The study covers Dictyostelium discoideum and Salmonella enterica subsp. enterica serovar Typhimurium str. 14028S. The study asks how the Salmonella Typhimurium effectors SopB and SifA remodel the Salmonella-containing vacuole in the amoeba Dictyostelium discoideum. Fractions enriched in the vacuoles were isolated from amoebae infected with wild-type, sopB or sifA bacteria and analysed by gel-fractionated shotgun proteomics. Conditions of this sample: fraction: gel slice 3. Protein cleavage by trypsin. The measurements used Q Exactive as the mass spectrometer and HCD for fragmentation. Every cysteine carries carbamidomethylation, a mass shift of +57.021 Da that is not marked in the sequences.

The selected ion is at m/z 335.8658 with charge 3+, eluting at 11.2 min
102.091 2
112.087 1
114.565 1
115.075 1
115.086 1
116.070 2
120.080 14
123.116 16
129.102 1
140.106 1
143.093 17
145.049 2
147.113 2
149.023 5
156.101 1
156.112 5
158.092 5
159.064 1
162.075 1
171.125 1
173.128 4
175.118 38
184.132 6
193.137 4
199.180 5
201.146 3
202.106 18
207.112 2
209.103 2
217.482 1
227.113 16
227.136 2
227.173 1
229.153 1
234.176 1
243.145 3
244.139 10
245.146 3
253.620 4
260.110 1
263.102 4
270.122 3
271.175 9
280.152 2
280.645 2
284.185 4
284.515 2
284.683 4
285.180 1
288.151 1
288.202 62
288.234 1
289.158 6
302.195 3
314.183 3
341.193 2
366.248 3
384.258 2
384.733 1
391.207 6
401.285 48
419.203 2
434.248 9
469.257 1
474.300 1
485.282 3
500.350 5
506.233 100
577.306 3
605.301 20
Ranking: {"SRFDVLLR": "99%"}
PTMs: none | Share of listed intensity explained: 69% | Bond coverage: 6 of 7 | Organism: Dictyostelium discoideum | Neutral mass: 1004.576 Da | Residues the ladder does not order: S1-R2
Assignments: 175.118 [y1] | 288.202 [y2] | 401.285 [y3] | 201.146 [y3(2+)] | 500.350 [y4] | 244.139 [b2] | 391.207 [b3] | 506.233 [b4] | 253.620 [b4(2+)] | 605.301 [b5] | 158.092 [y1-NH3] | 271.175 [y2-NH3] | 384.258 [y3-NH3] | 227.113 [b2-NH3] | 577.306 [a5] | 199.180 [int LL-CO] | 227.173 [int LL] | 263.102 [int FD] | 419.203 [int RFD] | 112.087 [R-NH3 immonium] | 120.080 [F immonium]